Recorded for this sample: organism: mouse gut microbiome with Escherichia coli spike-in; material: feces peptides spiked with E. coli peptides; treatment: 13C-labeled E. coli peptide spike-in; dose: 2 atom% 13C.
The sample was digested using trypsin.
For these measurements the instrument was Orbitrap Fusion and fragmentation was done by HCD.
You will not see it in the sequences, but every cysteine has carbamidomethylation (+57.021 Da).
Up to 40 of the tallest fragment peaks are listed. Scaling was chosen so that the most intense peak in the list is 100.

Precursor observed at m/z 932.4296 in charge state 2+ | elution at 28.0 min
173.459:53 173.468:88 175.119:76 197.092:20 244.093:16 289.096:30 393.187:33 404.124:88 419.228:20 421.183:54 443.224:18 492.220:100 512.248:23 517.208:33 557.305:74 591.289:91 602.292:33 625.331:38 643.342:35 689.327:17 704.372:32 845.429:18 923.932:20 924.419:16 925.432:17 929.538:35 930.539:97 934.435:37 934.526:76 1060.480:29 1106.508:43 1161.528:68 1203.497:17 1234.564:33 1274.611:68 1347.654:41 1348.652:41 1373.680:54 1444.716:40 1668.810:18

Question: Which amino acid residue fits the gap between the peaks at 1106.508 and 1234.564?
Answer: The interval measures 128.056 and matches glutamine (Q), residue mass 128.059.

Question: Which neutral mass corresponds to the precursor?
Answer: Neutral mass = 2 × (m/z − 1.00728) = 1862.845 Da.

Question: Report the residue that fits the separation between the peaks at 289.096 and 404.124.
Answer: The residue mass of aspartate (D) is 115.027, which matches the gap of 115.028.

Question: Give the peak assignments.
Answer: y_1 +R 175.119 | y_5 557.305 | y_7 +CK 845.429 | y_9 +CT 1106.508 | y_10 +Q 1234.564 | y_11 +L 1347.654 | b_2 +CQ 289.096 | b_3 +D 404.124 | b_4 +I 517.208 | y_4-NH3 443.224 | y_11+i 1348.652

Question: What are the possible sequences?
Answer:
* CQDILQCTCKPGLDR: confident

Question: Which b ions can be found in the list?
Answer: b2, b3 and b4.

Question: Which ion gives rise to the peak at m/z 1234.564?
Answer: The signal at m/z 1234.564 is annotated y_10: the last 10 residues (QCTCKPGLDR), charge 1+.

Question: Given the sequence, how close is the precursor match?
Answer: The calculated m/z comes out at 932.4291, for an error of +0.5 ppm.

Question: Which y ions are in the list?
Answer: y1, y5, y7, y9, y10 and y11.